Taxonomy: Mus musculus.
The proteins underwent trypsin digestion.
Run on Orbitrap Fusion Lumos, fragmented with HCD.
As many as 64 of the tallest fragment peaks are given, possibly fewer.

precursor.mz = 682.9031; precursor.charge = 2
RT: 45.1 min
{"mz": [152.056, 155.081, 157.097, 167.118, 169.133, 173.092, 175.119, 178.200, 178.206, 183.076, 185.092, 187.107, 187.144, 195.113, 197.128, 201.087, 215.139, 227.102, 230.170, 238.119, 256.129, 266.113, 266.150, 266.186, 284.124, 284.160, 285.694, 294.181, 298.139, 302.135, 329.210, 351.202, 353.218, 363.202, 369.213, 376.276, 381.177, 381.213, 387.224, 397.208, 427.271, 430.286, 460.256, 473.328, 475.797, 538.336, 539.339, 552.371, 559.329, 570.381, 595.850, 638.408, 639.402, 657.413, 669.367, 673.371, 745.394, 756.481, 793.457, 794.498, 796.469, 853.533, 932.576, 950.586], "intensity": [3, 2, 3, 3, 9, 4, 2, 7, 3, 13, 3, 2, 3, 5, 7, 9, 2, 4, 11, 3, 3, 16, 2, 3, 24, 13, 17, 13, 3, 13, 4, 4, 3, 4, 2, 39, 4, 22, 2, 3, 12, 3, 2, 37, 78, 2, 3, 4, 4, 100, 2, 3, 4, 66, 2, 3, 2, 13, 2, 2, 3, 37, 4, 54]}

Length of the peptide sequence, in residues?
Length: 11 residues.

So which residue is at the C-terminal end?
Lysine [K].

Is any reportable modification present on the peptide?
Yes. The peptide carries the following: a TMT 6/10/11-plex tag on K11.

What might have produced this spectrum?
1) EATLPPVSPPK(tmt), probability 99%

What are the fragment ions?
376.28: y1+
473.33: y2+
570.38: y3+
657.41: y4+
756.48: y5+
853.53: y6+
427.27: y6++
950.59: y7+
475.80: y7++
201.09: b2+
302.14: b3+
552.37: y3-H2O+
639.40: y4-H2O+
932.58: y7-H2O+
183.08: b2-H2O+
284.12: b3-H2O+
397.21: b4-H2O+
173.09: a2+
157.10: int. SP-CO
167.12: int. PP-CO
169.13: int. PV-CO
185.09: int. SP
187.11: int. VS
187.14: int. TL-CO
195.11: int. PP
197.13: int. PV
215.14: int. TL
266.15: int. PVS-H2O
284.16: int. PVS
294.18: int. PPV
381.21: int. PPVS
230.17: cleaved tag

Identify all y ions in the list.
y1, y2, y3, y4, y5, y6 and y7.

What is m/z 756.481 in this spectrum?
The ion at m/z 756.481 is y5+, corresponding to the last 5 residues (VSPPK), charge 1+.

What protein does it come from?
Eukaryotic translation initiation factor 4 gamma 1 (Eif4g1, Q6NZJ6), residues 1224 to 1234.

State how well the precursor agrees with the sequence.
The calculated m/z comes out at 682.9030, for an error of +0.2 ppm.